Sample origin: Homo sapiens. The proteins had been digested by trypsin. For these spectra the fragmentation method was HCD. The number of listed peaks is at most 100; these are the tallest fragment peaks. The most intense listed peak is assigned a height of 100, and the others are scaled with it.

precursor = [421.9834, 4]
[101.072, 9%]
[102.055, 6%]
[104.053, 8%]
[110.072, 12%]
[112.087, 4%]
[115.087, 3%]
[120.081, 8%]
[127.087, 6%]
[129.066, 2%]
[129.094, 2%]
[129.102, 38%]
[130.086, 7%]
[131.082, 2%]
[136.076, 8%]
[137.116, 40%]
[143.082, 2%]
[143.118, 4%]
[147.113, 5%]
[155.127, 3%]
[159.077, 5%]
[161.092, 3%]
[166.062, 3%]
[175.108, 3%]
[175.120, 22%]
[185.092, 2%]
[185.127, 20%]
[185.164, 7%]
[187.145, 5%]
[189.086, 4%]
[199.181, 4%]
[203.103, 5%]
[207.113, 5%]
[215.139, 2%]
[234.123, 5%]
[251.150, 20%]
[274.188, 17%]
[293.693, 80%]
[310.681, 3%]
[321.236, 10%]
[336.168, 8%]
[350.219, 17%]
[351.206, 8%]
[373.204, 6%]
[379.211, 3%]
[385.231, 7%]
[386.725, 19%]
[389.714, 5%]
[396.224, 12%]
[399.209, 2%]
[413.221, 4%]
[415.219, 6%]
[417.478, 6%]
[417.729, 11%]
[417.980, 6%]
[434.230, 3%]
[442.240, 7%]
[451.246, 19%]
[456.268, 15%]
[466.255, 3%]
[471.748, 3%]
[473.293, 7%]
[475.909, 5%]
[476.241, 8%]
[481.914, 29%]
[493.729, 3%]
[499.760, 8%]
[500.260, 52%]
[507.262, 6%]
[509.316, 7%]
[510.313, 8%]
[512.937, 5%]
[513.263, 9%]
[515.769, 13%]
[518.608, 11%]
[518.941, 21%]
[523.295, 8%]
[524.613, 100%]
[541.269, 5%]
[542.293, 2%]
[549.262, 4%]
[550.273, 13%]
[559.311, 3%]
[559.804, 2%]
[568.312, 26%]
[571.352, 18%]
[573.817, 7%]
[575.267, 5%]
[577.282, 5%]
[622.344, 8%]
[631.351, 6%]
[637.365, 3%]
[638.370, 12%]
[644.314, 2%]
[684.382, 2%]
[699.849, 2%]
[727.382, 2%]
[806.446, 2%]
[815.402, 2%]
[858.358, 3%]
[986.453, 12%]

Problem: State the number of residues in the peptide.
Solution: 14 residues.

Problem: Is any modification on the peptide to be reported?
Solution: No modifications to list.

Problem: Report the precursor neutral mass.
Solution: 1683.904 Da, from (m/z − 1.00728) × 4.

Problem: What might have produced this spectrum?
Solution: LKREQEEADIAARR
Match confidence: 99%

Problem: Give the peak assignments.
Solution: 101.072 [imm Q], 102.055 [imm E], 112.087 [imm R-NH3], 175.120 [y1], 293.693 [y5²⁺], 351.206 [y6²⁺], 385.231 [y3-NH3], 386.725 [y7²⁺], 417.478 [parent-H2O⁴⁺], 417.729 [parent-NH3⁴⁺], 417.980 [parent-NH3⁴⁺ M+1], 442.240 [y8-H2O²⁺], 451.246 [y8²⁺], 456.268 [y4-NH3], 473.293 [y4], 481.914 [y12³⁺], 509.316 [b4-H2O], 515.769 [y9²⁺], 524.613 [y13³⁺], 541.269 [b9-H2O²⁺], 550.273 [b9²⁺], 644.314 [y11²⁺], 684.382 [y6-NH3]

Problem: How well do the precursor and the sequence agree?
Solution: The calculated value is m/z 421.9827, and the resulting error is +1.7 ppm.

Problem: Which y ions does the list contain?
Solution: y1, y4, y5, y6, y7, y8, y9, y11, y12 and y13.

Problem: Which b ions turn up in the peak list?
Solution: b9.

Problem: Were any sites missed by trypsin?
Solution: Total missed: 3 (after K2, R3 and R13).